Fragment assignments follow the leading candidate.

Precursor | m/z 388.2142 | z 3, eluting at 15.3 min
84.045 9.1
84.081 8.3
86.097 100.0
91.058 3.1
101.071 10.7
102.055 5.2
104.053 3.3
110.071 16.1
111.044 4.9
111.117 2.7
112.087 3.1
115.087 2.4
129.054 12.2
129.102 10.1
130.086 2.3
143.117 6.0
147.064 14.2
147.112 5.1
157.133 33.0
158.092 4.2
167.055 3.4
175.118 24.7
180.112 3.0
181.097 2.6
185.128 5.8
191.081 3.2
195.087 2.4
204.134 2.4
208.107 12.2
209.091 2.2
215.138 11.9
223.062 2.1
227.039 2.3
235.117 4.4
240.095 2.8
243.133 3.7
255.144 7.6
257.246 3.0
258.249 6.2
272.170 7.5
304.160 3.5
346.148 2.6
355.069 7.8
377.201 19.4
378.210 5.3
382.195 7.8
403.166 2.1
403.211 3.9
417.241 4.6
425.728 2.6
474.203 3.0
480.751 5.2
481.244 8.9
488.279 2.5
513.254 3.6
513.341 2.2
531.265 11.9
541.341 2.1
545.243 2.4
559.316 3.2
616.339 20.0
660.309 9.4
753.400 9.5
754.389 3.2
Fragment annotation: 175.12 [y1+ +R], 304.16 [y2+ +E], 417.24 [y3+ +I], 488.28 [y4+ +A], 559.32 [y5+ +A], 616.34 [y6+ +G], 753.40 [y7+ +H], 377.20 [y7++], 425.73 [y8++ +P], 185.13 [b2+ +AI], 158.09 [y1-NH3+], 480.75 [y9-H2O++], 481.24 [y9-NH3++], 157.13 [a2+], 195.09 [int. HG], 215.14 [int. IE-CO], 235.12 [int. PH], 243.13 [int. IE], 84.05 [immonium E-H2O], 86.10 [immonium L/I], 101.07 [immonium Q], 102.06 [immonium E], 110.07 [immonium H], 112.09 [immonium R-NH3]
Putative peptide: AIQPHGAAIER 99%
Mods: none
Precursor mass error: -4.0 ppm
Share of listed intensity explained: 61%
Bond coverage: 9 of 10
Source protein: ornithine cyclodeaminase (NITMOv2_0476, A0A0K2G8K6)
Observed mass: 1161.621 Da

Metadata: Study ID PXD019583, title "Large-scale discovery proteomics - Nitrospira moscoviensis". The sample derives from Nitrospira moscoviensis. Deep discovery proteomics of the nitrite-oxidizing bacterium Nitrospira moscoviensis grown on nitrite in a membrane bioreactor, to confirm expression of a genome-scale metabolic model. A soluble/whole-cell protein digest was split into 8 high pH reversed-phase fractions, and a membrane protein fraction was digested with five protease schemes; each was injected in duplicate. Conditions of this sample: run type: fraction series; strain: M-1; genome: NZ_CP011801.1; material: cells; medium: NOB mineral salts medium with nitrite; setting: membrane bioreactor, steady state; extract: soluble protein fraction, high pH reversed-phase fractionated; fraction: high pH fraction 2. Proteins were subjected to digestion with trypsin. Which instrument? Q Exactive.